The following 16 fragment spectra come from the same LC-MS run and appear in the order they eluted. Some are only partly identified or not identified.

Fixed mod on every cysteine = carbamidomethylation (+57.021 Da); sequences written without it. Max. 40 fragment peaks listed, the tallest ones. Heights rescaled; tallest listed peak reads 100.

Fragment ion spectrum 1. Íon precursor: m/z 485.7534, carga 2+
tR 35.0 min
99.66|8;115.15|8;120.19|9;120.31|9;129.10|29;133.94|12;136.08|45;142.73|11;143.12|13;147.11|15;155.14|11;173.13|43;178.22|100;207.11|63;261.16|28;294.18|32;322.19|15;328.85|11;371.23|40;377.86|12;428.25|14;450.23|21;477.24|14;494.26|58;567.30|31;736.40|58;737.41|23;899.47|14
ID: AYK[GG]AEFK - almost certain
Modifications: a diglycine remnant of ubiquitin on K3
Chemical formula: C45H67N11O13
Marked peaks: y(1)-H2O 129.10, imm Y 136.08, y(1) 147.11, a(2) 207.11, y(2) 294.18, y(6)++ 450.23, b(3) 477.24, y(4) 494.26, y(5) 736.40, y(6) 899.47

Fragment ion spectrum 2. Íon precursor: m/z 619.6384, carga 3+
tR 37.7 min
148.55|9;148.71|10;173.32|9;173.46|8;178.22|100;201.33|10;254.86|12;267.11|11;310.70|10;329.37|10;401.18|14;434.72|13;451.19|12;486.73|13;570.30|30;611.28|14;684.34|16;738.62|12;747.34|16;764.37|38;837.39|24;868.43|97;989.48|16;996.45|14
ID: [Acetyl]-SHPSPQAK[GG]PSNPSNPR - highly likely
Modifications: acetylation on the N-terminus and a diglycine remnant of ubiquitin on K8
Chemical formula: C77H121N27O27
Marked peaks: b(2) 267.11, y(8)++ 434.72, b(4) 451.19, b(8)-NH3++ 486.73, y(5) 570.30, y(6) 684.34, b(7) 747.34, y(8) 868.43, b(8) 989.48

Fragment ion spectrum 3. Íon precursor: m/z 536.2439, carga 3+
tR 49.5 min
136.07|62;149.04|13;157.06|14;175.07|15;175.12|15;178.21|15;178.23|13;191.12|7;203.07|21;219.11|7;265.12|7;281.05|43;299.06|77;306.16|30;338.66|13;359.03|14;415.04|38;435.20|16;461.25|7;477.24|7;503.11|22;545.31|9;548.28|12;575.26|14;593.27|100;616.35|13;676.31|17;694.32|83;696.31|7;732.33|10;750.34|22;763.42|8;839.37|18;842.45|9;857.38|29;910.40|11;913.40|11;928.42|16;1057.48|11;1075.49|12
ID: SDSK[GG]FAYTGTEMR - almost certain
Modifications: a diglycine remnant of ubiquitin on K4
Chemical formula: C67H103N19O25S
Marked peaks: imm Y 136.07, a(2) 175.07, y(1) 175.12, internal FA-CO 191.12, b(2) 203.07, internal FA 219.11, internal YT 265.12, y(2) 306.16, y(6)-H2O++ 338.66, y(3) 435.20, internal K[GG]FA 461.25, internal SK[GG]F 477.24, internal SK[GG]FA 548.28, y(5)-H2O 575.26, y(5) 593.27, y(6)-H2O 676.31, y(6) 694.32, b(6)-H2O 732.33, b(6) 750.34, y(7)-H2O 839.37, y(7) 857.38, y(8)-H2O 910.40, b(7) 913.40, y(8) 928.42, y(9)-H2O 1057.48, y(9) 1075.49

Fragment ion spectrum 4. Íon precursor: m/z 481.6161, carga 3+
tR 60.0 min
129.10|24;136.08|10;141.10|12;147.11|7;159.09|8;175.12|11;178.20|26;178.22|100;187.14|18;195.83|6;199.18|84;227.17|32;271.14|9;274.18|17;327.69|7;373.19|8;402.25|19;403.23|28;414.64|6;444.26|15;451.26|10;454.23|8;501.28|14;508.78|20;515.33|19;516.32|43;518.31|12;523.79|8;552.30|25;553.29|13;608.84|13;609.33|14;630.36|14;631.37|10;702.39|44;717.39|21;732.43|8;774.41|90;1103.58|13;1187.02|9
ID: LLLSK[GG]GSDINIR - almost certain
Modifications: a diglycine remnant of ubiquitin on K5
Chemical formula: C62H111N19O20
Marked peaks: y(1) 175.12, a(2) 199.18, b(2) 227.17, y(3) 402.25, y(8)++ 508.78, y(4) 515.33, y(9)++ 552.30, y(10)++ 608.84, y(10)++ M+1 609.33, y(5) 630.36, y(6) 717.39, y(7) 774.41, y(9) 1103.58

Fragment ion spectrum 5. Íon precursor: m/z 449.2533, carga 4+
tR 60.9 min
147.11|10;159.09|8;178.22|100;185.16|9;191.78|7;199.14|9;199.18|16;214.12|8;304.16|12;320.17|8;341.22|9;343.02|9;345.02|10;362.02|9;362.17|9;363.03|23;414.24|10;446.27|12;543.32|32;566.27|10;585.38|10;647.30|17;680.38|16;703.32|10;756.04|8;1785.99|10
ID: TPYLGDVAVVVHPGK[GG]K - highly likely
Modifications: a diglycine remnant of ubiquitin on K15
Chemical formula: C82H132N22O23
Marked peaks: y(1) 147.11, b(3) 362.17, y(3) 446.27, y(4) 543.32, b(6) 647.30, y(5) 680.38

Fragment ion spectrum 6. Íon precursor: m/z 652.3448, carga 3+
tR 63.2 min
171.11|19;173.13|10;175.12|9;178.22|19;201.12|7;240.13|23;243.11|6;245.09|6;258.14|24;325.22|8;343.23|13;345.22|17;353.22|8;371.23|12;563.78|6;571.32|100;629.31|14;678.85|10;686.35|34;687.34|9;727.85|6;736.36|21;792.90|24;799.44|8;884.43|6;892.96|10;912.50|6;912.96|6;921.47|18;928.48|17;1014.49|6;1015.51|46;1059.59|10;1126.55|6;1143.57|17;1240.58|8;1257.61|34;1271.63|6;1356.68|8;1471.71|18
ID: IGSLIDVNQSK[GG]DPEGLR - almost certain
Modifications: a diglycine remnant of ubiquitin on K11
Chemical formula: C82H139N25O30
Marked peaks: b(2) 171.11, internal SL-CO 173.13, y(1) 175.12, internal SL 201.12, b(3)-H2O 240.13, internal NQ 243.11, b(3) 258.14, a(4) 343.23, y(3) 345.22, b(4)-H2O 353.22, b(4) 371.23, y(9)-NH3++ 563.78, y(5) 571.32, y(10)++ 629.31, y(11)++ 678.85, y(6) 686.35, y(12)-NH3++ 727.85, y(12)++ 736.36, y(13)++ 792.90, y(15)++ 892.96, y(16)-NH3++ 912.96, y(16)++ 921.47, y(7) 928.48, y(8) 1015.51, y(9)-NH3 1126.55, y(9) 1143.57, y(10)-NH3 1240.58, y(10) 1257.61, y(11) 1356.68, y(12) 1471.71

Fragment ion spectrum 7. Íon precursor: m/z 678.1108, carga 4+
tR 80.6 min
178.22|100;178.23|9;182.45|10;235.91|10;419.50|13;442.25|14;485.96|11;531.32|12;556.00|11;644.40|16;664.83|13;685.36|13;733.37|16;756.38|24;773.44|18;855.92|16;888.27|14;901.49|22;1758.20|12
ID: AAGGGSYK[GG]GHVDILAPTVQELAALEK - about even
Marked peaks: y(8)-H2O++ 442.25, y(5) 531.32, y(6) 644.40, b(15)++ 756.38, y(7) 773.44, y(8) 901.49

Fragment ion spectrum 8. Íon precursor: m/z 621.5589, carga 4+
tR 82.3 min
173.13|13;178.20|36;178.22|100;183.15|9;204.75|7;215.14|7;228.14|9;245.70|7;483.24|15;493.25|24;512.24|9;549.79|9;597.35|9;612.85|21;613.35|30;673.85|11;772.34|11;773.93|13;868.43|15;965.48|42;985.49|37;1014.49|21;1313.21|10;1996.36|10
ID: HVM[Oxidation]QPYYK[GG]DILPCLDGYLK - about even
Marked peaks: y(8)++ 483.24, b(4) 512.24, b(6) 772.34, y(7) 868.43, y(8) 965.48

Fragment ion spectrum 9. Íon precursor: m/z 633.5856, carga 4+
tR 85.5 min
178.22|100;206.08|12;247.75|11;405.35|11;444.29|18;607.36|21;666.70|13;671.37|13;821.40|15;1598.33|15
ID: DRPFMGGQK[GG]PNLADLAVYGVLR - about even
Marked peaks: y(4) 444.29, y(5) 607.36, b(14)++ 821.40

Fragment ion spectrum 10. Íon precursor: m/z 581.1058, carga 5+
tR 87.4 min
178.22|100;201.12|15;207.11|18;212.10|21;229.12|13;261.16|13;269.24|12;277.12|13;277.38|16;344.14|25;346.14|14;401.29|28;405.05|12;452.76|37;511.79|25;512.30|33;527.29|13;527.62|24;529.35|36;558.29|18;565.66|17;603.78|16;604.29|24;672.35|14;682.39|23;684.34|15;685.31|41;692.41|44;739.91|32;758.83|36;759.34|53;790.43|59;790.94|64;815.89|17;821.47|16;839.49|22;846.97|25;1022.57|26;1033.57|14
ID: LDDLFLESFEITDVK[GG]PLKGDHLSR - highly likely
Modifications: a diglycine remnant of ubiquitin on K15
Chemical formula: C130H205N33O42
Marked peaks: a(2) 201.12, b(2) 229.12, b(3) 344.14, y(9)++ 511.79, y(4) 512.30, y(13)+++ 527.29, y(13)+++ M+1 527.62, b(5) 604.29, y(11)++ 682.39, y(6) 684.34, y(12)++ 739.91, y(13)++ 790.43, y(13)++ M+1 790.94, y(14)++ 846.97, y(9) 1022.57

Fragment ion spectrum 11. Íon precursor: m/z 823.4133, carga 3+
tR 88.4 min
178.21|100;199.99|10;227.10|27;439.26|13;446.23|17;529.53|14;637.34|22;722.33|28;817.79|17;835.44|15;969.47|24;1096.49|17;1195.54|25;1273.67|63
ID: GYQK[GG]MPGGYVPEIVISEMDIK - about even
Marked peaks: internal PE 227.10, y(11)++ 637.34, b(5) 722.33, y(7) 835.44, b(9) 1096.49, b(10) 1195.54, y(11) 1273.67

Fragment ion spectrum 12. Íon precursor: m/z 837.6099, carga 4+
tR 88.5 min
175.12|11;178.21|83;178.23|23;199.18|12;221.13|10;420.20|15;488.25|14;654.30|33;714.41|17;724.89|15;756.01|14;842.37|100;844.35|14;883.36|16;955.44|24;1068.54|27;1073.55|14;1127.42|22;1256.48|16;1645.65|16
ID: GLGEHEMEEDEEDYESSAK[GG]LLGMSFMNR - highly likely
Modifications: a diglycine remnant of ubiquitin on K19
Chemical formula: C138H211N37O54S3
Marked peaks: y(1) 175.12, y(3) 420.20, internal SSAK[GG] 488.25, y(5) 654.30, y(7) 842.37, b(8) 883.36, y(8) 955.44, y(9) 1068.54, b(10) 1127.42, b(11) 1256.48

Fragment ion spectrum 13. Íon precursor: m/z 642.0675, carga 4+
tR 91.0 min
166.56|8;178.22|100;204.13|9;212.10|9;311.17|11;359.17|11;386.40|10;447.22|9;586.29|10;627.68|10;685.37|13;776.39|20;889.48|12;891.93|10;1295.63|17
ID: VFGAPNVVEDEIDQYLSK[GG]QDGK - highly likely
Modifications: a diglycine remnant of ubiquitin on K18
Chemical formula: C112H173N29O40
Marked peaks: y(2) 204.13, internal PNV 311.17, y(4) 447.22, b(7) 685.37, y(6) 776.39, y(7) 889.48, y(10) 1295.63

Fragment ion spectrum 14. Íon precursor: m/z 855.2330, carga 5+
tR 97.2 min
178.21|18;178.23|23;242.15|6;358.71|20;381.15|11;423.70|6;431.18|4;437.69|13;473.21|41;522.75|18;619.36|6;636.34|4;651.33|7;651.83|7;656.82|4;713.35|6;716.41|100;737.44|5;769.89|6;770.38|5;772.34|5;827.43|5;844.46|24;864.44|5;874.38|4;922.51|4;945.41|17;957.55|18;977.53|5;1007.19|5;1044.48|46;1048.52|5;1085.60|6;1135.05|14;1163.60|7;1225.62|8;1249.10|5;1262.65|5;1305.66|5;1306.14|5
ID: NHDHQEIAVPVANLK[GG]LSCQPMLSLDDFQLQPPVTFR - highly likely
Modifications: a diglycine remnant of ubiquitin on K15
Chemical formula: C188H295N53O57S2
Marked peaks: internal QL 242.15, y(6)++ 358.71, b(6)++ 381.15, internal SLDD 431.18, b(7)++ 437.69, b(8)++ 473.21, b(9)++ 522.75, y(5) 619.36, b(13)++ 713.35, y(6) 716.41, b(14)++ 769.89, y(7)-NH3 827.43, y(7) 844.46, b(7) 874.38, b(8) 945.41, y(8) 957.55, b(9) 1044.48, y(9) 1085.60, b(19)++ 1135.05, b(21)++ 1249.10, b(22)++ 1305.66

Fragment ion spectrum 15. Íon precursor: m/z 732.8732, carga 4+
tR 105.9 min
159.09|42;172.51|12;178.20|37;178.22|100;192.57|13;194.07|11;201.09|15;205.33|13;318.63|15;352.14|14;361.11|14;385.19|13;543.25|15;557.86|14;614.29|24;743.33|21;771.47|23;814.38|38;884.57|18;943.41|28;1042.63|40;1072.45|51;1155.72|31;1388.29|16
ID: RGEAEAEAEEWEAESVLGTLLQK[GG]LR - highly likely
Modifications: a diglycine remnant of ubiquitin on K23
Chemical formula: C125H202N36O45
Marked peaks: imm W 159.09, internal EA 201.09, b(5) 543.25, b(6) 614.29, b(7) 743.33, y(5) 771.47, b(8) 814.38, y(6) 884.57, b(9) 943.41, y(8) 1042.63, b(10) 1072.45, y(9) 1155.72

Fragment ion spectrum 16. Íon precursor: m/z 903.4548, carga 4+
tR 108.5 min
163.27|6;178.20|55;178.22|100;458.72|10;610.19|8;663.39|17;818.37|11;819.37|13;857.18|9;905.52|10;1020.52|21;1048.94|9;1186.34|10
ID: IPYSEPMPLSFEEK[GG]PVYIQDLDEIGQLAFK - about even
Marked peaks: y(6) 663.39, b(7) 818.37, y(8) 905.52, y(9) 1020.52

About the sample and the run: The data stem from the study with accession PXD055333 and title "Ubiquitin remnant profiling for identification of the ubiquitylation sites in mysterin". Species of origin: Homo sapiens. Experimental condition: strain: HEK293T; material: cells; genotype: mysterin RING finger mutant (H4014N) overexpression; extract: K-ε-GG ubiquitin remnant peptide enrichment. Enzyme used for proteolysis: trypsin. Peptides were fragmented with HCD and the spectra were recorded on Orbitrap Fusion Lumos.